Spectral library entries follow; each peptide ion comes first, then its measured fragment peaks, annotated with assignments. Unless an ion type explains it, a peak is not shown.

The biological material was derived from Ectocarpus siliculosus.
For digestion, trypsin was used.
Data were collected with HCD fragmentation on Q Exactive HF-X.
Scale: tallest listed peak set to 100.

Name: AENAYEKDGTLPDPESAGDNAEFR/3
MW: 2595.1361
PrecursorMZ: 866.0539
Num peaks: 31
185.09 9 internal-PD-CO
199.11 18 internal-PE-CO
201.09 16 b2
213.09 36 internal-PD
227.10 32 internal-PE
296.12 7 internal-PES-H2O
314.13 15 internal-PES
315.13 21 b3
322.19 18 y2
358.17 6 a4
386.17 21 b4
439.18 13 internal-PDPE
521.24 6 a5
549.23 9 b5
596.76 100 y11^2
636.31 28 y5
654.28 6 y12^2
678.27 11 b6
694.30 7 b13-NH3^2
751.34 13 y6
759.34 7 y14^2
808.36 70 y7
879.39 40 y8
921.40 9 b8
966.43 83 y9
1061.45 14 b10-H2O
1095.47 20 y10
1106.00 7 y20^2
1174.53 20 b11-H2O
1307.55 14 y12
1387.59 6 b13-NH3
P(correct): 99%

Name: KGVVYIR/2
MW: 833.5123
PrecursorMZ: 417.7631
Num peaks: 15
72.08 33 imm V
84.08 66 imm K-NH3
86.10 65 imm L/I
101.11 5 a1
112.09 12 imm R-NH3
136.08 68 imm Y
158.09 31 y1-NH3
169.10 16 b2-NH3
175.12 100 y1
288.20 9 y2
409.25 6 p-NH3^2
451.26 8 y3
550.33 9 y4
649.40 4 y5
706.42 13 y6
P(correct): 99%

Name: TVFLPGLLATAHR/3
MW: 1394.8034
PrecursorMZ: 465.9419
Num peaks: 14
120.08 32 imm F
173.13 100 a2
175.12 12 y1
201.12 26 b2
268.17 22 internal-LPG
348.19 6 b3
381.25 6 internal-LPGL
459.27 6 y9-H2O^2
468.27 42 y9^2
484.26 15 y4
555.30 25 y5
668.38 17 y6
838.49 11 y8
935.54 17 y9
P(correct): 99%